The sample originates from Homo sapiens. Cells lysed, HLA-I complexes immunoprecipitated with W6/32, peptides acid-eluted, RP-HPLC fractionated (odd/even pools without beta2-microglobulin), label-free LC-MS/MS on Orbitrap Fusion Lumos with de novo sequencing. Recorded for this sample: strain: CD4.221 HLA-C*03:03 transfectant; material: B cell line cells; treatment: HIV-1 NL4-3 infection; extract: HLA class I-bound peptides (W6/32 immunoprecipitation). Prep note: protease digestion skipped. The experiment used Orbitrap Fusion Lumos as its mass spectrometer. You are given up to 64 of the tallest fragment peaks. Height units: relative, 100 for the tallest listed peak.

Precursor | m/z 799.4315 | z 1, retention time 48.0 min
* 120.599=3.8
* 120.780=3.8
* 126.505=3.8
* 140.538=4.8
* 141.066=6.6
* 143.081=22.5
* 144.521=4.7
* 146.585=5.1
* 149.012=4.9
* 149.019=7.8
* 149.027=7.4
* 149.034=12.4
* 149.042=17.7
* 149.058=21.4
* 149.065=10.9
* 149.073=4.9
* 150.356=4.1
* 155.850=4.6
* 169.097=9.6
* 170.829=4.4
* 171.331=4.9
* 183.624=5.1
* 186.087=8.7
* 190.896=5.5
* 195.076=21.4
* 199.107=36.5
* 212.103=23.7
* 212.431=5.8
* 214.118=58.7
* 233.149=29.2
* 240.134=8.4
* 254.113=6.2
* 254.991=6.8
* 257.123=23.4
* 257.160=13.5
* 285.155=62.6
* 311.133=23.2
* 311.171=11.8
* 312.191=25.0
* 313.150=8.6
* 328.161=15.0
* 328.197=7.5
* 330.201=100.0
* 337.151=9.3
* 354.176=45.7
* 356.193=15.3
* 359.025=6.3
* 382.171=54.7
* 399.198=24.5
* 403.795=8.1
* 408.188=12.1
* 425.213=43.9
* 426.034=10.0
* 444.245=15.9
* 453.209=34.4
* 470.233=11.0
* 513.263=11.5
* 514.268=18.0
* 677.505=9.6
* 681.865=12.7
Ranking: {"AAAAANPTL": "99%"}
Mods: none; Chemical formula: C34H58N10O12; Mass error: +0.8 ppm; Intensity explained: 48%; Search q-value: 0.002; Source protein: Pumilio homolog 2 (PUM2, Q8TB72); Protein positions: 411-419; Taxon: Homo sapiens; Measured neutral mass: 798.424 Da
Identified fragments:
330.201,y3
285.155,b4
214.118,b3
354.176,internal AANP
453.209,b6-NH3
233.149,y2
312.191,y3-H2O
257.123,internal AAN
143.081,b2
444.245,y4
356.193,b5
328.161,internal AAAN
257.160,a4
470.233,b6
313.150,internal NPT
328.197,a5